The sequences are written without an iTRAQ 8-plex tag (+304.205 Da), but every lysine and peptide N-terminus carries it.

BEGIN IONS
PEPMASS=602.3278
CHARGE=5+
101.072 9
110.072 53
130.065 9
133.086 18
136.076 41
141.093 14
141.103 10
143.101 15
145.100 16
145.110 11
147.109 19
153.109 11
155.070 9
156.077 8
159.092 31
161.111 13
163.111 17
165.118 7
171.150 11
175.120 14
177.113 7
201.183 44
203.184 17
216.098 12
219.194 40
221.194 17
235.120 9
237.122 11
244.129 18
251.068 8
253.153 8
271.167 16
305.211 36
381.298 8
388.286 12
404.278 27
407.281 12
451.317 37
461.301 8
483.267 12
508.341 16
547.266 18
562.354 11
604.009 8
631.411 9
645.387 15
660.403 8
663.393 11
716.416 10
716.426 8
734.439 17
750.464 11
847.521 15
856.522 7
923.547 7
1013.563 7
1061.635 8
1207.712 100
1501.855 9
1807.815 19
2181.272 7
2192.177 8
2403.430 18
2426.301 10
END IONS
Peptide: no reliable match
Neutral mass: 3006.603 Da

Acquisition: The analysed material came from Homo sapiens. Conditions of this sample: material: wound scraping; clinical group: neuropathic diabetic foot ulcer. Enzyme: trypsin. Source instrument: Q Exactive. Fragments with a clear isotope pattern were recalculated as singly charged ions.